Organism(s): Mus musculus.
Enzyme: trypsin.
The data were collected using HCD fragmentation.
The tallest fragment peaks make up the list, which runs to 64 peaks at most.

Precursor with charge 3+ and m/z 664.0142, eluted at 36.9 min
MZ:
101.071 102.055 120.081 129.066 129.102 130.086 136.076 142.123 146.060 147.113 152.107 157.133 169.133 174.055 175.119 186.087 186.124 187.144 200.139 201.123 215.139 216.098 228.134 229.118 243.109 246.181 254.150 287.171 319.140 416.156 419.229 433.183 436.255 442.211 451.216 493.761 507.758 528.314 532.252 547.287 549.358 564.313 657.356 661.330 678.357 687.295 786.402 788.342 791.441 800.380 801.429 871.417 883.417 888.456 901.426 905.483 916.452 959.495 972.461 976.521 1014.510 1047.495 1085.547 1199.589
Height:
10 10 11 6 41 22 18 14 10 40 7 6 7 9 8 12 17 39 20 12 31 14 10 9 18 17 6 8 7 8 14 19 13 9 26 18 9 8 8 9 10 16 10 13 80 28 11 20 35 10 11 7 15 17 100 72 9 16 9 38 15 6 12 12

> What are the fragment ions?
y1 (147.113) | y2 (246.181) | y3 (436.255) | y4 (564.313) | y5 (678.357) | y6 (791.441) | y7 (905.483) | y8 (976.521) | y15(2+) (888.456) | b2 (215.139) | b5 (528.314) | b6 (657.356) | b7 (786.402) | b8 (901.426) | b8(2+) (451.216) | b9 (1014.510) | b9(2+) (507.758) | b10 (1085.547) | b11 (1199.589) | y1-H2O (129.102) | y1-NH3 (130.086) | y3-NH3 (419.229) | y4-NH3 (547.287) | y5-NH3 (661.330) | y8-NH3 (959.495) | b3-H2O (254.150) | b8-H2O (883.417) | b8-H2O(2+) (442.211) | a2 (187.144) | int. AN (186.087) | int. GK (186.124) | int. NI-CO (200.139) | int. DL-CO (201.123) | int. NI (228.134) | int. DL (229.118) | int. NQ (243.109) | int. TGK (287.171) | int. QW(kyn) (319.140) | int. NQW(kyn) (433.183) | int. NQW(kyn)V (532.252) | immonium Q (101.071) | immonium E (102.055)

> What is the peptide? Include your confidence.
LTGKQEEDLANINQW(kyn)VK
Estimated confidence: 0.90
Also possible: none found

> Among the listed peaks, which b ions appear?
b2, b5, b6, b7, b8, b9, b10 and b11.